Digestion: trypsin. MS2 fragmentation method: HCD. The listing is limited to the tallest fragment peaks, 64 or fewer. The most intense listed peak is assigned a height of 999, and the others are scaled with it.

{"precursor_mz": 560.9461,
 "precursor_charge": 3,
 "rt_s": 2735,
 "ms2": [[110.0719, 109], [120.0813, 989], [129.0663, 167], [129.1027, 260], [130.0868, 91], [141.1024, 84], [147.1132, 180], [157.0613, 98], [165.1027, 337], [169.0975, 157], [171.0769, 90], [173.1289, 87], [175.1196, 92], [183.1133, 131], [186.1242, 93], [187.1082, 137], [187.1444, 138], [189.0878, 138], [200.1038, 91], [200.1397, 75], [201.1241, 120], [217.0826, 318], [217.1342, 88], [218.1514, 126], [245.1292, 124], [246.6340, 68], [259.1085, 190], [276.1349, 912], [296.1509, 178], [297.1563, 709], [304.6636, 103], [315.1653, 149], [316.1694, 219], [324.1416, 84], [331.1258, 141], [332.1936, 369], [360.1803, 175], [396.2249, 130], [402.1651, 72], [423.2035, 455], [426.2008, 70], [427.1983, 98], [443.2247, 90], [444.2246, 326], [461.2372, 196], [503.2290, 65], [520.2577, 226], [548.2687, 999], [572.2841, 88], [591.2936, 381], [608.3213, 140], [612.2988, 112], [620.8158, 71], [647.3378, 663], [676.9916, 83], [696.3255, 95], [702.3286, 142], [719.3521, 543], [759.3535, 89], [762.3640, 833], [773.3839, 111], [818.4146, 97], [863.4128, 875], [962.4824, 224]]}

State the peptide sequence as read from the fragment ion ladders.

Precursor: m/z 560.9461; charge: 3+; neutral mass: 1679.816 Da.

y series (read from the C-terminus; start 19.018, water plus a proton):
y1 147.1132: +128.0954 = K
y2 218.1514: +71.0382 = A
y3 332.1936: +114.0422 = N
y4 461.2372: +129.0436 = E
y5 548.2687: +87.0315 = S
y6 647.3378: +99.0691 = V
y7 762.3640: +115.0262 = D
y8 863.4128: +101.0488 = T
y9 962.4824: +99.0696 = V
Beyond the last y ion, up to the whole peptide (MH+): 718.34 = a gap that this step does not resolve

b series read N-terminus first; origin at a proton (1.007):
b2 276.1349: +275.1276 = a gap that fits F + Q, or K + M(+15.99) (order open)
b3 423.2035: +147.0686 = F
b4 520.2577: +97.0542 = P
b5 591.2936: +71.0359 = A
b6 719.3521: +128.0585 = Q
b7 818.4146: +99.0625 = V

Combined: [gap 275.1276]FPAQVTDVSENAK. These steps give only the mass of each gap.

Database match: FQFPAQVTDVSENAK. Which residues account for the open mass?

FQ accounts for the 275.1276 gap (calc. 275.127).
The peptide's calculated mass is 1679.816 Da.

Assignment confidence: firm
Peak annotations: {"y1": 147.1132, "y2": 218.1514, "y3": 332.1936, "y4": 461.2372, "y5": 548.2687, "y6": 647.3378, "y7": 762.3640, "y8": 863.4128, "y9": 962.4824, "b2": 276.1349, "b3": 423.2035, "b4": 520.2577, "b5": 591.2936, "b6": 719.3521, "b7": 818.4146, "y1-H2O": 129.1027, "y1-NH3": 130.0868, "y2-H2O": 200.1397, "y2-NH3": 201.1241, "y3-NH3": 315.1653, "y4-H2O": 443.2247, "y11-H2O 2+": 572.2841, "y12-H2O 2+": 620.8158, "b2-NH3": 259.1085, "b4-NH3": 503.2290, "b6-NH3": 702.3286, "internal-PA-CO": 141.1024, "internal-PA": 169.0975, "internal-VS": 187.1082, "internal-TD-CO": 189.0878, "internal-AQ": 200.1038, "internal-TD": 217.0826, "internal-FP-CO": 217.1342, "internal-FP": 245.1292, "internal-PAQ": 297.1563, "internal-SEN": 331.1258, "internal-PAQV": 396.2249, "internal-SENA": 402.1651, "internal-QFPA": 444.2246, "internal-PAQVTD": 612.2988, "imm(F)": 120.0813}